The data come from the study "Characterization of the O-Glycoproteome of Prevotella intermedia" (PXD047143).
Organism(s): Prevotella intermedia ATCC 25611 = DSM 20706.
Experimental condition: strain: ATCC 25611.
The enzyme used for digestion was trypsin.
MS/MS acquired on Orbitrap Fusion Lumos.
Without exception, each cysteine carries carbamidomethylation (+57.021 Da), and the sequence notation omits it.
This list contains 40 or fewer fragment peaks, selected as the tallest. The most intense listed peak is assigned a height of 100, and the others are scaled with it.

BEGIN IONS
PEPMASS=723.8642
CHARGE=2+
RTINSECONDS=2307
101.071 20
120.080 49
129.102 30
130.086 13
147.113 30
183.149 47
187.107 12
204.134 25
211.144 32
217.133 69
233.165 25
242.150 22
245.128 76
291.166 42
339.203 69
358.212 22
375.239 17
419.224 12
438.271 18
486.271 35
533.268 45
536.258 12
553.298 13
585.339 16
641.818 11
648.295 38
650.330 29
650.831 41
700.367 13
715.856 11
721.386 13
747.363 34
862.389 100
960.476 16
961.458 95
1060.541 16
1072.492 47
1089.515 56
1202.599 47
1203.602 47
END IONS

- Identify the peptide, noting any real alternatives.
  FPLQVDVDNQSGK, high, 99%

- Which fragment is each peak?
  862.389: y8, 961.458: y9, 245.128: b2, 217.133: a2, 339.203: internal PLQ, 1089.515: y10, 120.080: immonium F, 183.149: internal PL-CO, 1072.492: y10-NH3, 1203.602: y11 M+1, 1202.599: y11, 533.268: y5, 291.166: y3, 650.831: y12 2+ M+1, 648.295: y6, 486.271: b4, 747.363: y7, 211.144: internal PL, 147.113: y1, 129.102: y1-H2O, 650.330: y12 2+, 204.134: y2, 358.212: b3, 242.150: internal LQ, 101.071: immonium Q, 438.271: internal PLQV, 585.339: b5, 700.367: b6, 130.086: y1-NH3, 553.298: internal PLQVD, 187.107: y2-NH3, 419.224: y4, 536.258: y10-H2O 2+, 641.818: y12-NH3 2+

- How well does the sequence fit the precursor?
  m/z (calc) = 723.8648; error = -0.8 ppm.

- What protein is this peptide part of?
  Peptidase S41 (CTM46_10725, A0A2D3LN28), residues 141 to 153; number of other genes with the same peptide: 1.